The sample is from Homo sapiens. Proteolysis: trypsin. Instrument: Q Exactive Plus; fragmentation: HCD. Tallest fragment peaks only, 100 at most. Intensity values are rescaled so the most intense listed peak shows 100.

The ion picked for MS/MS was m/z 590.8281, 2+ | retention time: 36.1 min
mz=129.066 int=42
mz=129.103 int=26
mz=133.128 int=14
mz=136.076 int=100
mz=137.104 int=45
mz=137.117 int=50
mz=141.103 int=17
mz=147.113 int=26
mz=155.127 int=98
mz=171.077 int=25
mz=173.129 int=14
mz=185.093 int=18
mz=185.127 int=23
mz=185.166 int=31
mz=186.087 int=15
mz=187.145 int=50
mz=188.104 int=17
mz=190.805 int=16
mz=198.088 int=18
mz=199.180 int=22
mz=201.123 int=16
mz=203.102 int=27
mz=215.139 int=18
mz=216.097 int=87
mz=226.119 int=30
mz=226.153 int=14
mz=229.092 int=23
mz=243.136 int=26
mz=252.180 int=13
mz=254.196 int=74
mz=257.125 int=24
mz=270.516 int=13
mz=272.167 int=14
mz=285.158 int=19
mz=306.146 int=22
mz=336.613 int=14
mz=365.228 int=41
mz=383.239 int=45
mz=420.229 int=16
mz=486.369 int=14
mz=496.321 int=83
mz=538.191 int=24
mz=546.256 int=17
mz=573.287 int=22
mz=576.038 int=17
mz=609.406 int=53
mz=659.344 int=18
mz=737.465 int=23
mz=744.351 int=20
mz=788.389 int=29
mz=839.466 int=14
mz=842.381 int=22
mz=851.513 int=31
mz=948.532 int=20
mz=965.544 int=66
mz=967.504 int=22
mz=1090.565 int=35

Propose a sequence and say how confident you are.
TNNNQILEVK(+8.01)
Confidence: secure
Other contenders: none

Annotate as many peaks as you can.
155.127: y(1)
254.196: y(2)
383.239: y(3)
496.321: y(4)
609.406: y(5)
737.465: y(6)
851.513: y(7)
965.544: y(8)
216.097: b(2)
137.117: y(1)-H2O
365.228: y(3)-H2O
948.532: y(8)-NH3
198.088: b(2)-H2O
188.104: a(2)

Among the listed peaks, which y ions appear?
y1, y2, y3, y4, y5, y6, y7 and y8.

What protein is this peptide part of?
Protein AF-9 (MLLT3, P42568), residues 473 to 482.

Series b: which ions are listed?
b2.